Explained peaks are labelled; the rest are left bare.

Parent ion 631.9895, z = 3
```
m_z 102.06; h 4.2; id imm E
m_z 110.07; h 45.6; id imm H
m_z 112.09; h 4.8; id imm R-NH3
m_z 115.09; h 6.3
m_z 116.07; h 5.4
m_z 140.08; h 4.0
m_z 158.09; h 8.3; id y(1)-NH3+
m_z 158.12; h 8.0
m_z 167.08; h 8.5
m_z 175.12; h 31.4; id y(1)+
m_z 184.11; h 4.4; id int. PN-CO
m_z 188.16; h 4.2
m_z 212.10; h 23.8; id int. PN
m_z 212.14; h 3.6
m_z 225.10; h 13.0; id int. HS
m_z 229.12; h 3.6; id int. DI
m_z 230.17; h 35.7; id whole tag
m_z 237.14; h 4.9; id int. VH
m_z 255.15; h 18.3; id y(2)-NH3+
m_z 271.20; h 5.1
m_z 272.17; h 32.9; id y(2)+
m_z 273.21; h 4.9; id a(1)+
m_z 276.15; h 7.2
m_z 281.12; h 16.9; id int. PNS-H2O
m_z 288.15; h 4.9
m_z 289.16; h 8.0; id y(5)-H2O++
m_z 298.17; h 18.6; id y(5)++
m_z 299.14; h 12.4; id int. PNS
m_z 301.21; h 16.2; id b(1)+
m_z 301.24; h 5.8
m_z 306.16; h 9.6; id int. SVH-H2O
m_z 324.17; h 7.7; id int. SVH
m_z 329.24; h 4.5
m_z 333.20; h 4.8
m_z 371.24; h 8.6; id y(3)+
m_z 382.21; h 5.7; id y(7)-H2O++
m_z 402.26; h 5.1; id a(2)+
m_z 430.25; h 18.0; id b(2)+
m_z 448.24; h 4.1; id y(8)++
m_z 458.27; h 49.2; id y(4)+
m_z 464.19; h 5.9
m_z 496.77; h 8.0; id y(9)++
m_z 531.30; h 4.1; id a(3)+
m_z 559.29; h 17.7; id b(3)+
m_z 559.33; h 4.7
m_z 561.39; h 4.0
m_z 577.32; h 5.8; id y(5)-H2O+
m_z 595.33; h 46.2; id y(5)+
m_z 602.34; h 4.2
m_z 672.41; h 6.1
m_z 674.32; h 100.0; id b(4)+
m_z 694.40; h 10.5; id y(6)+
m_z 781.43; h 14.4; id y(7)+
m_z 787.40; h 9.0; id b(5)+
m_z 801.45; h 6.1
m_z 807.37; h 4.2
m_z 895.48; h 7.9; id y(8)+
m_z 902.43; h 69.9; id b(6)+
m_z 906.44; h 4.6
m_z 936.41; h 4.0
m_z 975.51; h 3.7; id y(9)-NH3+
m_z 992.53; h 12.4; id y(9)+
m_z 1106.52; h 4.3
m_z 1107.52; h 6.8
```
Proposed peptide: (+229.16)-AEEDIDPNSVHSVPR (confidence 0.99)
Modifications: a TMT 6/10/11-plex tag on the N-terminus
Elemental formula: C77[13C]4H129N22[15N]O29
Calculated mass: 1892.9431 Da
Backbone bonds with an ion: 14 of 14
Source protein: Fibulin-2 (Fbln2, P37889)
Position in protein: 407-421
Species: Mus musculus
Measured neutral mass: 1892.947 Da

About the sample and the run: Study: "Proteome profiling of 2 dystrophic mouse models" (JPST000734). Sample from Mus musculus. The sample: strain: C57BL/6 background; material: tibialis anterior muscle; health: mixed: healthy and Duchenne muscular dystrophy models; time: 80 weeks of age; multiplexed genotypes: wild type, mdx, mdx52 (3 mice each); fraction: IEF fraction 32. Proteins were proteolysed with trypsin. The spectra come from Q Exactive, and fragmentation was by HCD.